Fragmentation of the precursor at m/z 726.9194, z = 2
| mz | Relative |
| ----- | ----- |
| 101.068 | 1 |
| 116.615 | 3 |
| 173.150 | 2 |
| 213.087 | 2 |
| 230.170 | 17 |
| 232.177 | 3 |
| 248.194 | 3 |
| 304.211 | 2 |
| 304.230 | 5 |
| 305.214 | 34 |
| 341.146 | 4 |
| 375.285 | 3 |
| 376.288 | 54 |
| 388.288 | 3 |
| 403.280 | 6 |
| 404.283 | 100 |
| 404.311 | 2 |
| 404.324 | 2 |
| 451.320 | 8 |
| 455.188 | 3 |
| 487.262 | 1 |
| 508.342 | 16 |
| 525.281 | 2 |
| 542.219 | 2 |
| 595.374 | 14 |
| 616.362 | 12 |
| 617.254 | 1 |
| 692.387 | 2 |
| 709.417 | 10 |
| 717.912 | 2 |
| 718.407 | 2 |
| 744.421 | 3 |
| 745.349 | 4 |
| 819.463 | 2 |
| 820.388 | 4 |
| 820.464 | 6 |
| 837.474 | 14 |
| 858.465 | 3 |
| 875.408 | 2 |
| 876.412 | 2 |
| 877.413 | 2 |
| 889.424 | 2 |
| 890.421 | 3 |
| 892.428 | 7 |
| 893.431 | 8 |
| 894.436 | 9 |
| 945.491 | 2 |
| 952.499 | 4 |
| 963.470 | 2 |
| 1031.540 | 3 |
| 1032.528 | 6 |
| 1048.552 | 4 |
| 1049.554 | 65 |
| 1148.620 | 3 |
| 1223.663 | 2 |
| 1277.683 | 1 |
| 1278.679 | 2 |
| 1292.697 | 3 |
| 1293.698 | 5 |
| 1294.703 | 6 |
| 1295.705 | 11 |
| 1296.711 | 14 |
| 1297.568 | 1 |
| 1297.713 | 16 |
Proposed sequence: [TMTpro]-VPDQNSGK[TMTpro] (0.99)
Modified residues: a TMTpro tag on the N-terminus and a TMTpro tag on K8
Molecular formula: C50[13C]14H107N13[15N]4O20
Monoisotopic mass: 1451.8229 Da
Error: +0.9 ppm
Share of listed intensity explained: 68%
Cleavages seen: 7 of 7
Residues the ladder does not order: none
Identified fragments:
- 213.09: PD internal
- 305.21: intact tag
- 341.15: PDQ internal
- 376.29: a1
- 404.28: b1
- 451.32: y1
- 455.19: PDQN internal
- 508.34: y2
- 525.28: y7 2+
- 542.22: PDQNS internal
- 595.37: y3
- 616.36: b3
- 692.39: y4-NH3
- 709.42: y4
- 717.91: prec-H2O 2+
- 718.41: prec-NH3 2+
- 744.42: b4
- 819.46: y5-H2O
- 837.47: y5
- 858.47: b5
- 945.49: b6
- 952.50: y6
- 1031.54: y7-H2O
- 1032.53: y7-NH3
- 1049.55: y7

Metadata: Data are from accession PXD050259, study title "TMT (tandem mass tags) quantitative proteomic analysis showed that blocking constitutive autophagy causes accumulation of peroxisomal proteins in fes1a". Sample species: Arabidopsis thaliana. Experimental condition: material: seedlings; medium: MS solid medium. Proteolysis: trypsin. Instrument = Q Exactive HF; fragmentation = HCD.